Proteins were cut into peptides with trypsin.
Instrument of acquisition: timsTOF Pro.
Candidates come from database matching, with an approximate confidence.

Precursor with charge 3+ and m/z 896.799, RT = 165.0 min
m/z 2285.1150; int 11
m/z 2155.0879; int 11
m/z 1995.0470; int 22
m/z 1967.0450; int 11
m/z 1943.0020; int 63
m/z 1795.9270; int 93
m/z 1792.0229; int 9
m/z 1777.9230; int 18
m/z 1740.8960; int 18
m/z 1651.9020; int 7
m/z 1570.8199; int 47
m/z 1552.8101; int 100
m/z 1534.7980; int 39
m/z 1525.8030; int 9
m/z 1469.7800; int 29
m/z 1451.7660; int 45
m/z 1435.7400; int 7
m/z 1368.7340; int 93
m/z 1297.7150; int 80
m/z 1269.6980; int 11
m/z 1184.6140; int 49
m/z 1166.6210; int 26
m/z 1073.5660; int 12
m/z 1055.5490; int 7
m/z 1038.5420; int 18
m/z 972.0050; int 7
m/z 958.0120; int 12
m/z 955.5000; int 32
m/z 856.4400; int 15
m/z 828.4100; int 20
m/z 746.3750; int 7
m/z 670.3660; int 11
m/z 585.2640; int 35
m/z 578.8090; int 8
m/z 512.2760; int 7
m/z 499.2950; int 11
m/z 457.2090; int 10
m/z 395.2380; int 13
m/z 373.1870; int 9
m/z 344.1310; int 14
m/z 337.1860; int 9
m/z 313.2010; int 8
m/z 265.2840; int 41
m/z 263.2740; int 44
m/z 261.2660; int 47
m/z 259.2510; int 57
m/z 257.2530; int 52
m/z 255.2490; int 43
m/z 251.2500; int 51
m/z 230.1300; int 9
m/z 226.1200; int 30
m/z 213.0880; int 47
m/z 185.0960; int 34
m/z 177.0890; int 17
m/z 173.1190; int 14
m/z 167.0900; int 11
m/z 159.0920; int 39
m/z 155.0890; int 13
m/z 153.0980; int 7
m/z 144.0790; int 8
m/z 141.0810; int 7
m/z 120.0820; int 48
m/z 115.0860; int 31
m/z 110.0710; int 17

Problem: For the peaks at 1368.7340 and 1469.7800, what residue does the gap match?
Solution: The residue matching the gap of 101.0460 is threonine (T), residue mass 101.0477.

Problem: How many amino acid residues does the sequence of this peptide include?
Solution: Residues: 22.

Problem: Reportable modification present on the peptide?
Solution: Yes, the peptide bears a TMTpro tag on the N-terminus.

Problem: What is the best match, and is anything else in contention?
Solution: [TMTpro]-GHNGWVTQIATTPQFPDMILSA
Posterior probability: 0.99

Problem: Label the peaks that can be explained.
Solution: 110.0710 is immonium H; 120.0820 is immonium F; 159.0920 is immonium W; 177.0890 is y2; 213.0880 is internal PD; 226.1200 is internal PQ; 373.1870 is internal PQF; 457.2090 is internal PDMI; 499.2950 is b2; 585.2640 is internal PQFPD; 670.3660 is b4; 746.3750 is y7; 856.4400 is b5; 955.5000 is b6; 972.0050 is b15(2+); 1038.5420 is b7-18; 1166.6210 is b8-18; 1184.6140 is b8; 1269.6980 is a9; 1297.7150 is b9; 1368.7340 is b10; 1451.7660 is b11-18; 1469.7800 is b11; 1552.8101 is b12-18; 1570.8199 is b12; 1777.9230 is b14-18; 1795.9270 is b14; 1943.0020 is b15; 2155.0879 is b17

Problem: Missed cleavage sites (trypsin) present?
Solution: None.

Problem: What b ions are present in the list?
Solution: b2, b4, b5, b6, b8, b9, b10, b11, b12, b14, b15 and b17.

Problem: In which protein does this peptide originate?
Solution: Small ribosomal subunit protein RACK1 (Rack1, A0A8C2MBB0), residues 13 to 34.

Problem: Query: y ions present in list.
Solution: y2 and y7.